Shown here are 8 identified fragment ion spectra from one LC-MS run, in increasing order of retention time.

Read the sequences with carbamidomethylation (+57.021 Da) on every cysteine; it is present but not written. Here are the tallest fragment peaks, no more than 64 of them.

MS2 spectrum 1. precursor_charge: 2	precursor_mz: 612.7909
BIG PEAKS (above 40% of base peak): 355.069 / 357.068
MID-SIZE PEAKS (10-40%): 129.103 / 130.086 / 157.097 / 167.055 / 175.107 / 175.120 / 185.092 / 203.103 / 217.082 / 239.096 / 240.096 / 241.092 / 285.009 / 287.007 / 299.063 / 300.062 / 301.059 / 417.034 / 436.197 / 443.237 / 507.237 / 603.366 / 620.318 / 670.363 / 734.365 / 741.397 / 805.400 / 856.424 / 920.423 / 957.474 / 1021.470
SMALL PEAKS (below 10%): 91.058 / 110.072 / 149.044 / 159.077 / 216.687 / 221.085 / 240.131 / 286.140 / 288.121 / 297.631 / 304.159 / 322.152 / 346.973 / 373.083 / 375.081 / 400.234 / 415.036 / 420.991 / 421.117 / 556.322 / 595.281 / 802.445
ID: TTTDANIANM[Oxidation]R with an M+1 precursor
Match confidence: near certain, 99%
Competing matches: none in contention
Molecular formula: C47H82N16O20S
Explained intensity: 39%
Cleavages seen: 9 of 10
What each peak is: 175.107 = a2, 175.120 = y1, 185.092 = b2-H2O, 203.103 = b2, 286.140 = b3-H2O, 288.121 = internal TDA, 322.152 = y2, 436.197 = y3, 443.237 = y4-CH4SO, 507.237 = y4, 556.322 = y5-CH4SO, 620.318 = y5, 670.363 = y6-CH4SO, 734.365 = y6, 741.397 = y7-CH4SO, 805.400 = y7, 856.424 = y8-CH4SO, 920.423 = y8, 957.474 = y9-CH4SO, 1021.470 = y9

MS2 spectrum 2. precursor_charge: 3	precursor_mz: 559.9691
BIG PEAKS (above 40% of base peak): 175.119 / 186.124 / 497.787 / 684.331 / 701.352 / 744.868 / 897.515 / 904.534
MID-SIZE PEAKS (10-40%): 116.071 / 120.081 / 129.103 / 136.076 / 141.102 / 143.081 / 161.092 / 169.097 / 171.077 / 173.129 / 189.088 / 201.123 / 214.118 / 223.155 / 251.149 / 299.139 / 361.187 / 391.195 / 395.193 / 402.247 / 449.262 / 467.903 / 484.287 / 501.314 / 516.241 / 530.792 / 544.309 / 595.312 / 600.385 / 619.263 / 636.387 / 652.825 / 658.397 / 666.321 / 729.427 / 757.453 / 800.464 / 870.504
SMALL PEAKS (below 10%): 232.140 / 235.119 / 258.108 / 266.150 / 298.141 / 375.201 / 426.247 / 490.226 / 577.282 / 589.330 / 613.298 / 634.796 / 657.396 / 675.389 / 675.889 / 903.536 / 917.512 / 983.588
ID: GSGDKAPAPPAEVVLNR
Match confidence: near certain, 99%
Competing matches: none in contention
Molecular formula: C72H120N22O24
Explained intensity: 44%
Cleavages seen: 10 of 16
What each peak is: 141.102 = internal AP-CO, 169.097 = internal AP, 175.119 = y1, 266.150 = internal PAP, 298.141 = internal PAE, 391.195 = b9²⁺, 395.193 = internal PPAE, 402.247 = y3, 449.262 = y8²⁺, 484.287 = y4-NH3, 497.787 = y9²⁺, 501.314 = y4, 516.241 = b6, 600.385 = y5, 613.298 = b7, 666.321 = b8-H2O, 684.331 = b8, 729.427 = y6, 800.464 = y7, 897.515 = y8

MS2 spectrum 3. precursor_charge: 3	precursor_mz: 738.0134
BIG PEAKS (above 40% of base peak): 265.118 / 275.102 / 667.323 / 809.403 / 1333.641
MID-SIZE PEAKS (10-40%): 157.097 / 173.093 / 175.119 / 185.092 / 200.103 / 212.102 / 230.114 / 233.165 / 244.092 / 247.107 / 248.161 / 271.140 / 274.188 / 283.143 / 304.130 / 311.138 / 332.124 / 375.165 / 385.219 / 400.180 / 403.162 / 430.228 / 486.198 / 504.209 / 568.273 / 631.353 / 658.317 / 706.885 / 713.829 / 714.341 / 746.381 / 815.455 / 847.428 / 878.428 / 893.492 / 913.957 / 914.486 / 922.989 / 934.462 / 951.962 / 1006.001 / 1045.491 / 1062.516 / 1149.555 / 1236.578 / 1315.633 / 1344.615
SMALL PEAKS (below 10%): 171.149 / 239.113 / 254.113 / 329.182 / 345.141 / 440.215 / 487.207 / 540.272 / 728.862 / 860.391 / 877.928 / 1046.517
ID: EYGATADGLPSSQSTDFVHTK with an M+1 precursor
Match confidence: near certain, 99%
Competing matches: none in contention
Molecular formula: C95H143N25O36
Explained intensity: 57%
Cleavages seen: 10 of 20
What each peak is: 157.097 = internal PS-CO, 173.093 = internal AT, 185.092 = internal PS, 212.102 = internal GAT-H2O, 230.114 = internal GAT, 239.113 = internal HT, 244.092 = internal ADG, 248.161 = y2, 265.118 = a2, 275.102 = b2-H2O, 332.124 = b3-H2O, 345.141 = internal TADG, 385.219 = y3, 400.180 = internal PSSQ, 403.162 = b4-H2O, 504.209 = b5-H2O, 631.353 = y5, 658.317 = y12-H2O²⁺, 667.323 = y12²⁺, 746.381 = y6, 847.428 = y7, 860.391 = b9-H2O, 934.462 = y8, 1045.491 = y9-NH3, 1062.516 = y9, 1149.555 = y10, 1236.578 = y11, 1315.633 = y12-H2O, 1333.641 = y12

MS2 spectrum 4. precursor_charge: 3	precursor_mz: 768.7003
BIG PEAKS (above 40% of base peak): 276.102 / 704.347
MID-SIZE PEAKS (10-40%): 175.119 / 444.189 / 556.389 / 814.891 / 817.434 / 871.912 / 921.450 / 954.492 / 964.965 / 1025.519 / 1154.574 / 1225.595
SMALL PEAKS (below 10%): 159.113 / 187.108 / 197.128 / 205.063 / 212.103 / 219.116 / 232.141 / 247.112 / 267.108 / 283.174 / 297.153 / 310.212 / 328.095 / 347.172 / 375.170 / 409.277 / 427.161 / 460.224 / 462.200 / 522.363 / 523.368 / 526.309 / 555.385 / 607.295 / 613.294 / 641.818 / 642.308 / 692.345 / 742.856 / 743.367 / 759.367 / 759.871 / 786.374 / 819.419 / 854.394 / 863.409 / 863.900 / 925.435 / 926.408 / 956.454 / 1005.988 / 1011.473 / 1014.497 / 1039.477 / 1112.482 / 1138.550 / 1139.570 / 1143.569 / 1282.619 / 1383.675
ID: AGM[Oxidation]VSVNGSTTGAEAHLPFGGNGR with an M+1 precursor
Match confidence: near certain, 99%
Competing matches: none in contention
Molecular formula: C95H151N31O34S
Explained intensity: 78%
Cleavages seen: 19 of 23
What each peak is: 159.113 = internal VS-CO, 175.119 = y1, 187.108 = internal VS, 205.063 = internal GM[Oxidation], 212.103 = b3-CH4SO, 219.116 = internal M[Oxidation]V-CO, 232.141 = y2, 247.112 = internal M[Oxidation]V, 276.102 = b3, 347.172 = a4, 375.170 = b4, 444.189 = b5-H2O, 460.224 = y5, 462.200 = b5, 607.295 = y6, 641.818 = y13²⁺, 692.345 = y14²⁺, 704.347 = y7, 742.856 = y15²⁺, 786.374 = y16²⁺, 814.891 = y17²⁺, 817.434 = y8, 863.409 = y18-NH3²⁺, 871.912 = y18²⁺, 921.450 = y19²⁺, 954.492 = y9, 956.454 = y20-NH3²⁺, 964.965 = y20²⁺, 1005.988 = y21-NH3²⁺, 1014.497 = y21²⁺, 1025.519 = y10, 1154.574 = y11, 1225.595 = y12, 1282.619 = y13, 1383.675 = y14

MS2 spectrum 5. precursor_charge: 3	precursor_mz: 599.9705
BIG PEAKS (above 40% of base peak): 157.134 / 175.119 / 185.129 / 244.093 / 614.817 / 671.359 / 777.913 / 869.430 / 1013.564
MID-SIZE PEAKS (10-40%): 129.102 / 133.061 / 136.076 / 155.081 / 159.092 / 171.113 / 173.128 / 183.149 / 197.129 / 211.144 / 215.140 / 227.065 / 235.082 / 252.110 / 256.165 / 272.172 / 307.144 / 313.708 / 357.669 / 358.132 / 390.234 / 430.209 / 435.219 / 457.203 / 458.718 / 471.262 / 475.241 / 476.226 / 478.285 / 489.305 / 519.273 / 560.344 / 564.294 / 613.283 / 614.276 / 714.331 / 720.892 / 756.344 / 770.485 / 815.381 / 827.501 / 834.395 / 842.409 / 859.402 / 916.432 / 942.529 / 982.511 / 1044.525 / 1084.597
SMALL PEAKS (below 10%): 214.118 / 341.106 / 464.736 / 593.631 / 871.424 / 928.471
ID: LGGRPCLDLTTHWDR with an M+1 precursor
Match confidence: near certain, 99%
Competing matches: none in contention
Molecular formula: C77H121N25O23S
Explained intensity: 27%
Cleavages seen: 8 of 14
What each peak is: 159.092 = immonium W, 171.113 = b2, 175.119 = y1, 307.144 = y4²⁺, 357.669 = y5²⁺, 435.219 = b8²⁺, 464.736 = y7²⁺, 476.226 = y3, 593.631 = precursor-H2O³⁺, 613.283 = y4, 714.331 = y5, 815.381 = y6, 842.409 = y14²⁺, 869.430 = b8, 928.471 = y7, 982.511 = b9

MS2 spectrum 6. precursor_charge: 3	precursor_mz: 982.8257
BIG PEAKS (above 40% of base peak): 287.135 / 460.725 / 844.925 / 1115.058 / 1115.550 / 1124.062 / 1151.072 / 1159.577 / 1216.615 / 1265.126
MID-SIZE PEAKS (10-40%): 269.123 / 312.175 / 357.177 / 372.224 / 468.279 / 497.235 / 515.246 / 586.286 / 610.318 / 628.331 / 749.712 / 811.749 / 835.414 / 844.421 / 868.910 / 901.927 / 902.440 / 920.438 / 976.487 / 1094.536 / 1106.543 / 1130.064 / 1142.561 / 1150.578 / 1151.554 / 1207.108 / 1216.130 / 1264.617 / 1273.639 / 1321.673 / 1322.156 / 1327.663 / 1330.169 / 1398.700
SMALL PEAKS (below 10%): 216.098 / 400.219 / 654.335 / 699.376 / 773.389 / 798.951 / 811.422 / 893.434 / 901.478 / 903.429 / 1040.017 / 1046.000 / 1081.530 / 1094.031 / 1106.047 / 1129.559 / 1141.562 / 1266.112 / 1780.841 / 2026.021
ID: ASQLDIAPAYLDATINRPDHEADRHR with an M+1 precursor
Match confidence: very likely, 90%
Competing matches: none in contention
Molecular formula: C125H197N41O42
Explained intensity: 76%
Cleavages seen: 12 of 25
What each peak is: 216.098 = internal SQ, 269.123 = b3-H2O, 287.135 = b3, 312.175 = y2, 357.177 = internal QLD, 372.224 = a4, 400.219 = b4, 460.725 = y7²⁺, 468.279 = y3, 497.235 = b5-H2O, 515.246 = b5, 610.318 = b6-H2O, 628.331 = b6, 654.335 = y5, 699.376 = b7, 835.414 = y14-H2O²⁺, 844.421 = y14²⁺, 844.925 = y14²⁺ iso1, 893.434 = y15-NH3²⁺, 901.927 = y15²⁺, 902.440 = y7-H2O, 903.429 = y7-NH3, 920.438 = y7, 976.487 = precursor-H2O³⁺, 1040.017 = y17²⁺, 1115.058 = y19-H2O²⁺, 1115.550 = y19-NH3²⁺, 1124.062 = y19²⁺, 1150.578 = y20-H2O²⁺, 1151.072 = y20-NH3²⁺, 1159.577 = y20²⁺, 1207.108 = y21-H2O²⁺, 1216.130 = y21²⁺, 1264.617 = y22-H2O²⁺, 1265.126 = y22-NH3²⁺, 1273.639 = y22²⁺, 1321.673 = y23-NH3²⁺, 1330.169 = y23²⁺, 2026.021 = b19

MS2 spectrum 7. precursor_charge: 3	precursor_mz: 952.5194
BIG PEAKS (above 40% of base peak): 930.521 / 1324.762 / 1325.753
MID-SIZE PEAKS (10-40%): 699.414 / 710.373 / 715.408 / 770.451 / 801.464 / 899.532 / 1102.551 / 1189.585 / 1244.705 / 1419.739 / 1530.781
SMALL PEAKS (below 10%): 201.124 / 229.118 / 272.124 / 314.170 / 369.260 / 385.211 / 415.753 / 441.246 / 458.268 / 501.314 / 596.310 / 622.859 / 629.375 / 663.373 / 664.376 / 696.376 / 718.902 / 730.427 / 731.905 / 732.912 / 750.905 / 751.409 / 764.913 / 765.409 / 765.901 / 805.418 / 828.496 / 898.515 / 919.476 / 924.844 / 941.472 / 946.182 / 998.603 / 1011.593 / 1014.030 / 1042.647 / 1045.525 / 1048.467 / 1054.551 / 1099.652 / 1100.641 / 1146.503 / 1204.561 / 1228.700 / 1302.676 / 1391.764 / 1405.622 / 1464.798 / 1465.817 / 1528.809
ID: VLRPGGHLVISDM[Oxidation]HPETVALGSIPSVR with an M+2 precursor
Match confidence: near certain, 99%
Competing matches: none in contention
Molecular formula: C125H209N37O37S
Explained intensity: 47%
Cleavages seen: 13 of 26
What each peak is: 369.260 = b3, 385.211 = internal SIPS, 415.753 = b8²⁺, 441.246 = y4-NH3, 458.268 = y4, 622.859 = b12²⁺, 663.373 = y13²⁺, 696.376 = b13²⁺, 699.414 = b7-H2O, 715.408 = y7, 731.905 = y14²⁺, 764.913 = b14²⁺, 765.409 = b14²⁺ iso1, 805.418 = y15²⁺, 828.496 = y8, 899.532 = y9, 919.476 = b17-H2O²⁺, 930.521 = precursor-CH4SO³⁺, 946.182 = precursor-NH3³⁺, 998.603 = y10, 1042.647 = b10, 1099.652 = y11, 1228.700 = y12, 1244.705 = b12, 1325.753 = y13, 1391.764 = b13, 1528.809 = b14

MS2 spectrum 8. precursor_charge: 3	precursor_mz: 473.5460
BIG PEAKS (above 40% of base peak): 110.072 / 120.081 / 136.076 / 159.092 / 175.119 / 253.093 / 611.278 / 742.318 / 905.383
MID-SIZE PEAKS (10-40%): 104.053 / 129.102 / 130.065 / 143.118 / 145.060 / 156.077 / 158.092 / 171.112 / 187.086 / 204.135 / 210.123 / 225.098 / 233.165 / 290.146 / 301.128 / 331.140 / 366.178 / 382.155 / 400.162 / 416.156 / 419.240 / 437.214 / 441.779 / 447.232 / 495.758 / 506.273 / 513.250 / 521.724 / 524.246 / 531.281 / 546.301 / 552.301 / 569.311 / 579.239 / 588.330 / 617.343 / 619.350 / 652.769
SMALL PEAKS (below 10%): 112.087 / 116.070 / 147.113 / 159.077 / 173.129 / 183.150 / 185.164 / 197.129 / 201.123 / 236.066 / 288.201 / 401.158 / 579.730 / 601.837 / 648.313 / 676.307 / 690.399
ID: LFDHYMSSFDR with an M+1 precursor
Match confidence: near certain, 99%
Competing matches: none in contention
Molecular formula: C64H88N16O19S
Explained intensity: 59%
Cleavages seen: 10 of 10
What each peak is: 104.053 = immonium M, 110.072 = immonium H, 112.087 = immonium R-NH3, 120.081 = immonium F, 136.076 = immonium Y, 158.092 = y1-NH3, 175.119 = y1, 225.098 = internal DH-CO, 233.165 = a2, 253.093 = internal DH, 290.146 = y2, 301.128 = internal HY, 400.162 = internal FDH, 416.156 = internal DHY, 437.214 = y3, 513.250 = b4, 521.724 = y8²⁺, 524.246 = y4, 579.239 = y9²⁺, 611.278 = y5, 648.313 = a5, 652.769 = y10²⁺, 676.307 = b5, 742.318 = y6, 905.383 = y7

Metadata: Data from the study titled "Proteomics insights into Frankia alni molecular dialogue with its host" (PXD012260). The sample analysed here came from Frankia alni ACN14a. Proteomic profiling of the nitrogen-fixing actinobacterium Frankia alni ACN14a to define proteins involved in its molecular dialogue with its actinorhizal plant host. Recorded for this sample: strain: ACN14a. Protease for the digest: trypsin. Instrument | Q Exactive.